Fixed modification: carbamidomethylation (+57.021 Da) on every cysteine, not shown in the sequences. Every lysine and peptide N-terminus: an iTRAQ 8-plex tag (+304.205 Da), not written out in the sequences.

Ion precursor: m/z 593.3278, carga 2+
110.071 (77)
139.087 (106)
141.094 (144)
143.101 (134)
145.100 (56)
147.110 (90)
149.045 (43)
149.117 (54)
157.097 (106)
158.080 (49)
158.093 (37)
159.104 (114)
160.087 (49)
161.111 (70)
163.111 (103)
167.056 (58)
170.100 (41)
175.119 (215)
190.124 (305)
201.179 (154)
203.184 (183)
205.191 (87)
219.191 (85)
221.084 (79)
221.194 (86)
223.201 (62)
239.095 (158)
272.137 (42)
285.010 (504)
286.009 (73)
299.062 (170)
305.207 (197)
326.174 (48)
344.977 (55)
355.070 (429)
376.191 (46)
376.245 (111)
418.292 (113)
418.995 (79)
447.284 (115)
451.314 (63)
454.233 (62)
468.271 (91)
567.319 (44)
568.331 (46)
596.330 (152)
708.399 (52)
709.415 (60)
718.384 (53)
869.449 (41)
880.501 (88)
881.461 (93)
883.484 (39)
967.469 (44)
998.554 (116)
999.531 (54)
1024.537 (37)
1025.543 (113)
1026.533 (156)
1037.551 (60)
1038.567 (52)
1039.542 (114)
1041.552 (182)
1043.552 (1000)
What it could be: not identified

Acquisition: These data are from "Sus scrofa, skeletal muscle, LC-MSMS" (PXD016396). Organism(s): Sus scrofa domesticus. The sample: run type: fraction series; strain: Duroc x Landrace x Large White crossbred; material: longissimus dorsi skeletal muscle; multiplexed diets: control (1.31% lysine), lysine deficiency (0.83% lysine), lysine rescue, pooled reference; fraction: 14. The peptides result from digestion with trypsin. Spectra were recorded on Orbitrap Fusion using HCD fragmentation.